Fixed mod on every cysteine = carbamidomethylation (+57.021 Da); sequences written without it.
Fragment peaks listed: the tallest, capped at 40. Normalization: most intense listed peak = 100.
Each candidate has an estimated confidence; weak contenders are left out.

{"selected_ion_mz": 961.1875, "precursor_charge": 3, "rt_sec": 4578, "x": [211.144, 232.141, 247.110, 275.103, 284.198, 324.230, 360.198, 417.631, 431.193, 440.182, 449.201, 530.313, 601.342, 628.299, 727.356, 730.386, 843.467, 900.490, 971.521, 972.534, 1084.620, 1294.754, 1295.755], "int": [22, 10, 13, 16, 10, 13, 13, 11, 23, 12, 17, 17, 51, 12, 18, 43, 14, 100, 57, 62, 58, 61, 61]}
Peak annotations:
| m/z | ion |
|---|---|
| 232.141 | y(2) |
| 360.198 | y(3) |
| 530.313 | y(5) |
| 601.342 | y(6) |
| 730.386 | y(7) |
| 843.467 | y(8) |
| 900.490 | y(9) |
| 971.521 | y(10) |
| 1084.620 | y(11) |
| 1294.754 | y(13) |
| 449.201 | b(4) |
| 275.103 | b(2)-H2O |
| 431.193 | b(4)-H2O |
| 211.144 | int PL |
| 284.198 | int VLA |
| 324.230 | int PLL |
| 1295.755 | y(13) 13C |
Interpretation: EYGVVLAPDGSTVAVEPLLAGLEAGLQGR 90%
Mods: none | Formula: C128H209N33O42 | Error: +6.0 ppm | Bond coverage: 11 of 28 | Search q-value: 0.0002 | Species: Homo sapiens

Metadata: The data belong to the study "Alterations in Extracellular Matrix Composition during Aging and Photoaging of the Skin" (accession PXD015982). Sample origin: Homo sapiens. Experimental condition: material: skin, forearm (sun-exposed); extract: cellular fraction (NaCl/CHAPS). Peptides were generated by digestion with trypsin. The instrument in this experiment was LTQ Orbitrap Velos.